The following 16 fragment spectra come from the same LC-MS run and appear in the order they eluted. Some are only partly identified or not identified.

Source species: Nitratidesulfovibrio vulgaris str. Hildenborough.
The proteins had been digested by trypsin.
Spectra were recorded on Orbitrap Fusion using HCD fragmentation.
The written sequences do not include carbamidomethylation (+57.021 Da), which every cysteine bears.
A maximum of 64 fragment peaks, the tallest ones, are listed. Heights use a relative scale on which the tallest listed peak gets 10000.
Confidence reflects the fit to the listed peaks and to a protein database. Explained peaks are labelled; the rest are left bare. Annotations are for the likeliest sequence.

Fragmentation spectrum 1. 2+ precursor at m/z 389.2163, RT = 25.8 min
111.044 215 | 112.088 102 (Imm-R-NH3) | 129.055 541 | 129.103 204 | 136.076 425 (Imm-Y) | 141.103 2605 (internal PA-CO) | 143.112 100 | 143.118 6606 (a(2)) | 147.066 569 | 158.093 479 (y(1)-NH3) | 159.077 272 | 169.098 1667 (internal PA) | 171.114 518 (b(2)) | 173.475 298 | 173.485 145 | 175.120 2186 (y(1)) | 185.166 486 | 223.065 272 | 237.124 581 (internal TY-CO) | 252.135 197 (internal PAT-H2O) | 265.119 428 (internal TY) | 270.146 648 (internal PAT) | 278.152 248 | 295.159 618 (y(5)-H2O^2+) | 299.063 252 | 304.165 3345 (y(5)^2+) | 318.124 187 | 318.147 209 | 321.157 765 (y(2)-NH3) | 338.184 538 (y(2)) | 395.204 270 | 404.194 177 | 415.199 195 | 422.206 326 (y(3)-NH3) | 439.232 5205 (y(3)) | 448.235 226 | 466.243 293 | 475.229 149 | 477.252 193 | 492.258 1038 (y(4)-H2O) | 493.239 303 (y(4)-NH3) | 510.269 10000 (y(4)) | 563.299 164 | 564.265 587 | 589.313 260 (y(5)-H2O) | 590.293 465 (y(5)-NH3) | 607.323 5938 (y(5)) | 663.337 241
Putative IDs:
* GIPATYR (90%)

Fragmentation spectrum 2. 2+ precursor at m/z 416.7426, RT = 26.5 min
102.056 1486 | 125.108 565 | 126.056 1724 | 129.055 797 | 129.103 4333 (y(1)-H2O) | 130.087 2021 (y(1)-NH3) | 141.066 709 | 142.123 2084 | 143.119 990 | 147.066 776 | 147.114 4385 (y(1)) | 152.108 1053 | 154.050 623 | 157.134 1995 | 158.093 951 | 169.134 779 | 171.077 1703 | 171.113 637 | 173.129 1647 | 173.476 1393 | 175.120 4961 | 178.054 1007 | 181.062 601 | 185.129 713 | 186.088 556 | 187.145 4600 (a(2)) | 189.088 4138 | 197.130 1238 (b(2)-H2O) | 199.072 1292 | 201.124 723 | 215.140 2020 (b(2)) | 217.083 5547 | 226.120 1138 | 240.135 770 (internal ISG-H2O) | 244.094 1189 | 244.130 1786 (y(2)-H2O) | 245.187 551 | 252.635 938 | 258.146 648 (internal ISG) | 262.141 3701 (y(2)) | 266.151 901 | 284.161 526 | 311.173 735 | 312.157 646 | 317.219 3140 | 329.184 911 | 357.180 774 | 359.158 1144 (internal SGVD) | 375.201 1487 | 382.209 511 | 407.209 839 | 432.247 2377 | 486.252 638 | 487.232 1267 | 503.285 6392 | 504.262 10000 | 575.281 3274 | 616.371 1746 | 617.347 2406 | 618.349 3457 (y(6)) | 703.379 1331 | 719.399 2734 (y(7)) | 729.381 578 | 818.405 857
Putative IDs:
* LTISGVDK (65%)

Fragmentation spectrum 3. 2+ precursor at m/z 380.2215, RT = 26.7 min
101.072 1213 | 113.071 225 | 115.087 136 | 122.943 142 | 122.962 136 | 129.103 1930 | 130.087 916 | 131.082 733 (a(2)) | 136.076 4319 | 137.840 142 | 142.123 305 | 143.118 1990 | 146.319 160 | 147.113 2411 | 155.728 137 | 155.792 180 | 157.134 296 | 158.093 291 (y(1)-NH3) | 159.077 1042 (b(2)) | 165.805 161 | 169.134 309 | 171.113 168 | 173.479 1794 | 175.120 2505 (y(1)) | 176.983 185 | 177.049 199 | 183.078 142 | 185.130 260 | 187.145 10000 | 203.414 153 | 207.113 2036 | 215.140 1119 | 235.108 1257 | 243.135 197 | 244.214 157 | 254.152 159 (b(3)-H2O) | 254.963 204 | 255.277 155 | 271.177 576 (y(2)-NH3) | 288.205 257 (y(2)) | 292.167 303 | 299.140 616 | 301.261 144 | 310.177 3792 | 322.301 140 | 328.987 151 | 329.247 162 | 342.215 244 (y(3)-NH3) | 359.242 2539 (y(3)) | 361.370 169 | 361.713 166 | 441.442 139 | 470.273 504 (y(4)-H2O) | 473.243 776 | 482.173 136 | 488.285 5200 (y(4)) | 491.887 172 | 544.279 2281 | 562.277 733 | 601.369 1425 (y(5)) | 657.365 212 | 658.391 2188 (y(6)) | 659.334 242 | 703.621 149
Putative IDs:
* TGIEAIR (98%)

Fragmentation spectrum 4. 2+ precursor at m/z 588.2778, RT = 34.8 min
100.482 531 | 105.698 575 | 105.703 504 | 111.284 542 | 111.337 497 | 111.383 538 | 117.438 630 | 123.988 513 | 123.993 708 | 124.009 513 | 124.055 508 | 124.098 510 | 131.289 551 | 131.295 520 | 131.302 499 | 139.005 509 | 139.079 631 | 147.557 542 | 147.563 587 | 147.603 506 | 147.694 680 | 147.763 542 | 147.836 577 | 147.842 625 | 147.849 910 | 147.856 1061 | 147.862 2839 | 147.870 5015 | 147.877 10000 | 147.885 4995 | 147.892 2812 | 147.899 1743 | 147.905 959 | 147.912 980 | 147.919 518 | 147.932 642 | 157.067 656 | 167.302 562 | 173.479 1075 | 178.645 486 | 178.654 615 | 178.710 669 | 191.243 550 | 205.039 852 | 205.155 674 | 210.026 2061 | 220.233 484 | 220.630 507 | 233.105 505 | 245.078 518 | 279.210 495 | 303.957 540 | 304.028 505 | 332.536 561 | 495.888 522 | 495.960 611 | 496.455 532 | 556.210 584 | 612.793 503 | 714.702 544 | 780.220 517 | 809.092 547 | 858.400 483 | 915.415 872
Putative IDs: no reliable match

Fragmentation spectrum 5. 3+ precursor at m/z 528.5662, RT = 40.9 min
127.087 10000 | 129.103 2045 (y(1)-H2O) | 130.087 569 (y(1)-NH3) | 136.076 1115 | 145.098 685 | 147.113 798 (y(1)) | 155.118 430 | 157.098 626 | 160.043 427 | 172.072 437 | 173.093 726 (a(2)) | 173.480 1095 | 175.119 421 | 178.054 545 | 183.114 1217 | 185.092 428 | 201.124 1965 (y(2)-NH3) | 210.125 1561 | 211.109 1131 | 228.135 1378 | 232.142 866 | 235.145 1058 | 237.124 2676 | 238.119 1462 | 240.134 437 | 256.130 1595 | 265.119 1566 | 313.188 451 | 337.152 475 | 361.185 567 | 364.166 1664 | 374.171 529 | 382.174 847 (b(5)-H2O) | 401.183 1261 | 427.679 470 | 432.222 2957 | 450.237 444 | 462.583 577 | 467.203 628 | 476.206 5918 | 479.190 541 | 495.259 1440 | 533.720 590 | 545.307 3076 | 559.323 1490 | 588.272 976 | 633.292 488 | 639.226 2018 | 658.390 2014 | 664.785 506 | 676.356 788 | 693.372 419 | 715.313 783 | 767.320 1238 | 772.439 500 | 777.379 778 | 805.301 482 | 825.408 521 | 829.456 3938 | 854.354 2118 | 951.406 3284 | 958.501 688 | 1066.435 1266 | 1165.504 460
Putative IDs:
* EAGAAVCCTEMVSAK (60%)

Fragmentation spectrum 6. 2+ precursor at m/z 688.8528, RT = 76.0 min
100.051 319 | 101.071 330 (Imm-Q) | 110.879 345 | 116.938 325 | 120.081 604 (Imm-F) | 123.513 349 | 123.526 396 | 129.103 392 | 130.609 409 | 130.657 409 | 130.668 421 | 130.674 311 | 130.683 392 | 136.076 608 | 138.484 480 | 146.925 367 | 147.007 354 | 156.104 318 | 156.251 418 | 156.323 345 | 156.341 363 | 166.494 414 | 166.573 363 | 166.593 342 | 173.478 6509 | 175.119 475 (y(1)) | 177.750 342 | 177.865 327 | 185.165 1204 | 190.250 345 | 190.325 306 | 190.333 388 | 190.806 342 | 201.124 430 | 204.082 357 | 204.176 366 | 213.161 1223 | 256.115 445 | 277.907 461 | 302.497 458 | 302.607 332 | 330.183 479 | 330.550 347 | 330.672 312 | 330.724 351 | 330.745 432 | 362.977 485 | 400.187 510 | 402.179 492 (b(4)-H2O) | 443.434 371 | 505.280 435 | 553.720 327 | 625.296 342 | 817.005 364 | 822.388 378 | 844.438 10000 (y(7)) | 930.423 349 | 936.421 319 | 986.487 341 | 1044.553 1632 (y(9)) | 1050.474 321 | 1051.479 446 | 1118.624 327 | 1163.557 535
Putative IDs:
* FGQSIPLCDALR (30%)

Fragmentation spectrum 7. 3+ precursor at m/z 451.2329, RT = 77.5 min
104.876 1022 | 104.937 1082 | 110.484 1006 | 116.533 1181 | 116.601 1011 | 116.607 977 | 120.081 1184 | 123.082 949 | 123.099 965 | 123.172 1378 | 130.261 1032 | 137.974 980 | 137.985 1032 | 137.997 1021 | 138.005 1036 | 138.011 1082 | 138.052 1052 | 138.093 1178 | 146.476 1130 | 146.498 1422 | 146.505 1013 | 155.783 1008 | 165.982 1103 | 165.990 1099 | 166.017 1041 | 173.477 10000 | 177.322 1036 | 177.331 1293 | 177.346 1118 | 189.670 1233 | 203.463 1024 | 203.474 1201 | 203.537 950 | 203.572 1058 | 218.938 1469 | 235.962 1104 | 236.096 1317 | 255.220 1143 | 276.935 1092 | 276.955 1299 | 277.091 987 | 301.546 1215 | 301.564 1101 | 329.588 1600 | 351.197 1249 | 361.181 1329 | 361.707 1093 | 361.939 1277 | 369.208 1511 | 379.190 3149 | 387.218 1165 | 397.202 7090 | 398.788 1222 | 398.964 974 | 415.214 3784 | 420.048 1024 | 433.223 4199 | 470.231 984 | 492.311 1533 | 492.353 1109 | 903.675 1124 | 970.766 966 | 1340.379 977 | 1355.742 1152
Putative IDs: no peptide assigned

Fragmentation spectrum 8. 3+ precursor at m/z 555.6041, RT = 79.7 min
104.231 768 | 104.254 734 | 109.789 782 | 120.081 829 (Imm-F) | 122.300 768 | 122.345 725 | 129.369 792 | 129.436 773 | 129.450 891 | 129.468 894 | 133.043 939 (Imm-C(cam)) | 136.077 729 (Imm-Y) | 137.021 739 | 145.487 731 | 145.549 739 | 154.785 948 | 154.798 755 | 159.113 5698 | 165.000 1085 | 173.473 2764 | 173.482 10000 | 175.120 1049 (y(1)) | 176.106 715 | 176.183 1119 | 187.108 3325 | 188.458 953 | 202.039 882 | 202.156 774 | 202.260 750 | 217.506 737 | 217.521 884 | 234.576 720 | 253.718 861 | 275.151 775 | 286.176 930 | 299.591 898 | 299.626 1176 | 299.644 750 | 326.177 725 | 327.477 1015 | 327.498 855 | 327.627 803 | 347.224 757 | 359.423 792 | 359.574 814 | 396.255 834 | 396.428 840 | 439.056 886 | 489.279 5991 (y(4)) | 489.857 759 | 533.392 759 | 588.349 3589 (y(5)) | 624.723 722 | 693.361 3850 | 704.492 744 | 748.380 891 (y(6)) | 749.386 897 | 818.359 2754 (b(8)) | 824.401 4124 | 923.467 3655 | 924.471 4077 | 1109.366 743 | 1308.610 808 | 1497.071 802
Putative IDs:
* GGFYHAGQVCVSVQR (90%)

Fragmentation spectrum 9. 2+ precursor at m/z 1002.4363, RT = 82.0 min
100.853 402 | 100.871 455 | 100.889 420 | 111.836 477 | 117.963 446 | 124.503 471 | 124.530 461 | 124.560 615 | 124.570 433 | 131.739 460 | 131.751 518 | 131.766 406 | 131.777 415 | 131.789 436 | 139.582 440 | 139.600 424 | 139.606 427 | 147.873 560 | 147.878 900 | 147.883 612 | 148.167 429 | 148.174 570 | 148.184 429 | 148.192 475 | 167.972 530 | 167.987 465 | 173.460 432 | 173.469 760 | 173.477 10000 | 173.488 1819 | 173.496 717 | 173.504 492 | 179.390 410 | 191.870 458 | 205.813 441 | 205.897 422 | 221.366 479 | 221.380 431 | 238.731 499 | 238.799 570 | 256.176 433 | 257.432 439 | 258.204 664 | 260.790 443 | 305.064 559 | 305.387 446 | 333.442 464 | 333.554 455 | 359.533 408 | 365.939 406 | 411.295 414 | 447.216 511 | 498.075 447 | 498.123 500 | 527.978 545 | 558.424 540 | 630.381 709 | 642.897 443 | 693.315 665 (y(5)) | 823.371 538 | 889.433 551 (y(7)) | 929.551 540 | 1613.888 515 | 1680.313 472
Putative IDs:
* YTGFVMDGEDPVPNCFR (60%)

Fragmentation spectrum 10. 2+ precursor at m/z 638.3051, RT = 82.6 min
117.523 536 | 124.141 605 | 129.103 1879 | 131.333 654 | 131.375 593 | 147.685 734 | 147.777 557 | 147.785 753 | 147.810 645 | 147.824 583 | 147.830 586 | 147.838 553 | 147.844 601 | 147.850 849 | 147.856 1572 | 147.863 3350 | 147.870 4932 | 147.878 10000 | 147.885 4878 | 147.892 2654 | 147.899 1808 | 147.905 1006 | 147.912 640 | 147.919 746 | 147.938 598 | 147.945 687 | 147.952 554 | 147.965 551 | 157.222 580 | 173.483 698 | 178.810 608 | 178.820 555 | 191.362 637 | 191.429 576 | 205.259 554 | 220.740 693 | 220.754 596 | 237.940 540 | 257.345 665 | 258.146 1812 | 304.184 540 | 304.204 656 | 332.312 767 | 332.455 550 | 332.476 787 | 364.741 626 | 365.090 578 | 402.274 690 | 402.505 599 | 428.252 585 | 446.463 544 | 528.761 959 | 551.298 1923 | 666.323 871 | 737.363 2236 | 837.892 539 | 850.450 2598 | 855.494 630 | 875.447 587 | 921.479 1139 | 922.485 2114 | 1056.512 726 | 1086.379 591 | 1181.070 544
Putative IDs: unidentified

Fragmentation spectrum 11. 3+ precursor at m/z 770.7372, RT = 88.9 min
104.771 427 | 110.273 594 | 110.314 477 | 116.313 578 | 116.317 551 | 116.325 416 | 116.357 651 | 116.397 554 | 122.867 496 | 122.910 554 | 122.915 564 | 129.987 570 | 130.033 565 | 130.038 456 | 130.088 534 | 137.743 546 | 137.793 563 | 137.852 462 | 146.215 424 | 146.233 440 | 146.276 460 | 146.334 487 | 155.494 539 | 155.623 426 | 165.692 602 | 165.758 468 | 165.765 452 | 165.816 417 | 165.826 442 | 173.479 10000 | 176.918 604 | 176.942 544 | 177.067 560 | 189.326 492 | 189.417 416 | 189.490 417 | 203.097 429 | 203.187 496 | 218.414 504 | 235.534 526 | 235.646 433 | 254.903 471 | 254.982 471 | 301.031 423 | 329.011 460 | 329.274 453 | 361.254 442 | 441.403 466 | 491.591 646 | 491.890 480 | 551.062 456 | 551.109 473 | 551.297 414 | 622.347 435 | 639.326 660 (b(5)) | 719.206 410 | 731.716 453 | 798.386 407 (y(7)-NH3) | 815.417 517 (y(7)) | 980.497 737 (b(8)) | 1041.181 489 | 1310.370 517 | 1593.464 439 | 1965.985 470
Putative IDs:
* ERQPQPPFITSTLQQAANQR (60%)

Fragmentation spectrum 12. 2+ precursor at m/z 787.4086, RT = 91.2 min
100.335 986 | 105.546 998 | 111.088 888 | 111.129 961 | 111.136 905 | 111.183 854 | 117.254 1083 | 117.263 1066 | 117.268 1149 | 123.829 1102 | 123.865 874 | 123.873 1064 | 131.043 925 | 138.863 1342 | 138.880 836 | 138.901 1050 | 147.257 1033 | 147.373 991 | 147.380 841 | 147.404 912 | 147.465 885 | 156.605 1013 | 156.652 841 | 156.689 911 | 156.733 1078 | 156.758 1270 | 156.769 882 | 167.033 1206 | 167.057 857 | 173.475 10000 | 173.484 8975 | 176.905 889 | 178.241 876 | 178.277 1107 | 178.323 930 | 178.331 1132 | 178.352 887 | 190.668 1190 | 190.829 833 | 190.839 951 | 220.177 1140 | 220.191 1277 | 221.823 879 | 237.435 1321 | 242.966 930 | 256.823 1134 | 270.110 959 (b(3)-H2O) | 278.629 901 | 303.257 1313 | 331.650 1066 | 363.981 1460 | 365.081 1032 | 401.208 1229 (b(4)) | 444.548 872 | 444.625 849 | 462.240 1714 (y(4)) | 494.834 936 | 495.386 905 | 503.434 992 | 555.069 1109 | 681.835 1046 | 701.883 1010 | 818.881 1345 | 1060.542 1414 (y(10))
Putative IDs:
* ASELLLDAIADPMSK (55%)

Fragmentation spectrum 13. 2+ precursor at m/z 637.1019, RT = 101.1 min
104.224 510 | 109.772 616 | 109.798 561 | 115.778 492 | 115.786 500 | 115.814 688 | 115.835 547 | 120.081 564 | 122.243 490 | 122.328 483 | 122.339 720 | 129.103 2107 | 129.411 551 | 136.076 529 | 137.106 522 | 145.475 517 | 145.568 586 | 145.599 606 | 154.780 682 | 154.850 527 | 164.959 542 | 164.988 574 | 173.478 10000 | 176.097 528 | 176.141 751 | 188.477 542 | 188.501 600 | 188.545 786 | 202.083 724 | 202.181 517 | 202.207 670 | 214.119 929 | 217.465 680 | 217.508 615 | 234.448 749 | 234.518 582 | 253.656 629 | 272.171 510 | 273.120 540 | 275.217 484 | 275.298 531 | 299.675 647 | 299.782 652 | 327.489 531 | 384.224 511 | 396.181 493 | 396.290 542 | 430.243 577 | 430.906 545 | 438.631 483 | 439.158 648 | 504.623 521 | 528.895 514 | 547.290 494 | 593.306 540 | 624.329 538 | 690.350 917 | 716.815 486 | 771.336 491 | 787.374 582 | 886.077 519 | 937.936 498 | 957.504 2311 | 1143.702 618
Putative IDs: unassigned

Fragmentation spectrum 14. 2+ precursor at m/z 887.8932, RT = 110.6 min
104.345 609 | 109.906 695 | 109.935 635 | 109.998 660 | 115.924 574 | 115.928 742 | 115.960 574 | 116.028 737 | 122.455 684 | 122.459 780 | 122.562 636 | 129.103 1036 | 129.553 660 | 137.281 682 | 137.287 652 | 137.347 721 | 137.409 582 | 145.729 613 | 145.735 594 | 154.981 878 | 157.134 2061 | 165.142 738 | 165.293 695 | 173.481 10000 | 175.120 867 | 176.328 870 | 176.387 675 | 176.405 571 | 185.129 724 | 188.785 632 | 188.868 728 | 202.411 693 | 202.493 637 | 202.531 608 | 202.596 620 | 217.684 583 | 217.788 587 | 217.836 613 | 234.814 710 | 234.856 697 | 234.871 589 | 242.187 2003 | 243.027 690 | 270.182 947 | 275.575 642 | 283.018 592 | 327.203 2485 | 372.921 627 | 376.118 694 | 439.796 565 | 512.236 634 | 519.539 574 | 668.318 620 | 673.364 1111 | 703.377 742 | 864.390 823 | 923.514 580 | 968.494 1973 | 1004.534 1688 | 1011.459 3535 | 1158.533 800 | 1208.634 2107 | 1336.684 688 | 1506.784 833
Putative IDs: no confident match

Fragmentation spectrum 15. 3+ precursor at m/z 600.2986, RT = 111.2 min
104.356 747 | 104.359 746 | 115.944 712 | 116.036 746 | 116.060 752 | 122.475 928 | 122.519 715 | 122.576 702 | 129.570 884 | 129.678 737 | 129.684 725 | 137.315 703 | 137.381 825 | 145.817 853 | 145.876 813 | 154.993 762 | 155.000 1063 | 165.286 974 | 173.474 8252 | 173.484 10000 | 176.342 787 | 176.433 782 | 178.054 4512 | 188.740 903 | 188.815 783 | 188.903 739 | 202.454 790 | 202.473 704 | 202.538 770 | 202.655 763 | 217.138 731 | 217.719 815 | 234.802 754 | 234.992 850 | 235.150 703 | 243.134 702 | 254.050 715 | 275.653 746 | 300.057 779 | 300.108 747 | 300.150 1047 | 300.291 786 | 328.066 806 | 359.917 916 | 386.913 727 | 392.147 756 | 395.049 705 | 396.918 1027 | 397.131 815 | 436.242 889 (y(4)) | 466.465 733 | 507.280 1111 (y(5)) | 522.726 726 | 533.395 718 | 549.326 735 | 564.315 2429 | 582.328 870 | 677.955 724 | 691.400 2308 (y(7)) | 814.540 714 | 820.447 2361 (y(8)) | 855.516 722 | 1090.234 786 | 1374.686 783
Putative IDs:
* TEIDEFMLEALASTTK (70%)

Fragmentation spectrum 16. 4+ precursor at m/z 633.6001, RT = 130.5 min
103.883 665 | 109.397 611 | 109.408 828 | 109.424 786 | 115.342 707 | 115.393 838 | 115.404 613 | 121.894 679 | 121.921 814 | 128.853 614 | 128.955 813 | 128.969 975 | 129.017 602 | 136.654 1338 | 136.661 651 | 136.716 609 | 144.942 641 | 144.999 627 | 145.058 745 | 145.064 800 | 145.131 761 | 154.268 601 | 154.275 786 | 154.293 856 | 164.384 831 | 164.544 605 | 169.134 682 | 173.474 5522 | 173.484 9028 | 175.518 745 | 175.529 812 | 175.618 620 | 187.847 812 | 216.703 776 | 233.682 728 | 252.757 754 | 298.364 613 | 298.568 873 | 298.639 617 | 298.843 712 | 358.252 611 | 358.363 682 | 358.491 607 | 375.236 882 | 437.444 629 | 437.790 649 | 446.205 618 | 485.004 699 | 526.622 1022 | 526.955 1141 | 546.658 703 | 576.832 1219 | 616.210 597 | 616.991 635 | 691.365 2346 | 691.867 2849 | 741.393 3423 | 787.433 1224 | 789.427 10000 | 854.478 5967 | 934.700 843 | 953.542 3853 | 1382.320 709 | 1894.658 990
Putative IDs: no confident match